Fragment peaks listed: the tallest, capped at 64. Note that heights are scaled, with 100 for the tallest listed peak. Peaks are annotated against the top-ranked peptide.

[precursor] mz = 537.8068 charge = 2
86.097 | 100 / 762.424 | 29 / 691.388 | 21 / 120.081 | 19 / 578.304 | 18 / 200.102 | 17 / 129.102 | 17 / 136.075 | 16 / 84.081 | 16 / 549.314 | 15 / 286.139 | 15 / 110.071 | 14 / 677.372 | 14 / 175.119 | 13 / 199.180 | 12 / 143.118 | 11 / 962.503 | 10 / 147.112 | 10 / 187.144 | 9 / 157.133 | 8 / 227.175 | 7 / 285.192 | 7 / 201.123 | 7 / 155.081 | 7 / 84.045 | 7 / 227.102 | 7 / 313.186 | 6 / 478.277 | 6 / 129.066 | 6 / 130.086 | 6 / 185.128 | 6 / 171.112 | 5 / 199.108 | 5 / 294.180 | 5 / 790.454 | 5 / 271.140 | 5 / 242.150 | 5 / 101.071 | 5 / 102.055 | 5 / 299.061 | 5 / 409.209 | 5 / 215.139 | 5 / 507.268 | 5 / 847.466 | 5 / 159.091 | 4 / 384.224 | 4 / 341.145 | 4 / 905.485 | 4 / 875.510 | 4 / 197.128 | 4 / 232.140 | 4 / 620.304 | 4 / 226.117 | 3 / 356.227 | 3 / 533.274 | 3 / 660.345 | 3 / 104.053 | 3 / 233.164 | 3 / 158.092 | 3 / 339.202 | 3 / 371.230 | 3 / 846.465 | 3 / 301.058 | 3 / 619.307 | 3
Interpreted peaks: 175.119 is y1 +R, 507.268 is y4 +NFA, 578.304 is y5 +A, 691.388 is y6 +I, 762.424 is y7 +A, 875.510 is y8 +L, 129.066 is b2 +AG, 200.102 is b3 +A, 313.186 is b4 +L, 384.224 is b5 +A, 158.092 is y1-NH3, 101.071 is a2, 285.192 is a4, 356.227 is a5, 157.133 is internal AL-CO, 185.128 is internal AL, 242.150 is internal GAL, 86.097 is imm(L/I), 120.081 is imm(F)
Proposed peptides:
#1 AGALAIANFAR, 99%

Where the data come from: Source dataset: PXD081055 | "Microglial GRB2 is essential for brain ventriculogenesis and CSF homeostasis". The material is from Mus musculus. Whole brain lysed in RIPA, reduced, alkylated, chloroform/methanol precipitated, LysC/trypsin digested, C18 desalted; nanoLC (nanoACQUITY C18, 180 min gradient) on Q Exactive Plus, data-dependent top-20 HCD, label-free quantification. Sample conditions: material: whole brain; genotype: wild type (Grb2 fl/fl control). Protein digestion was performed with trypsin. MS instrument: Q Exactive Plus | fragmentation: HCD.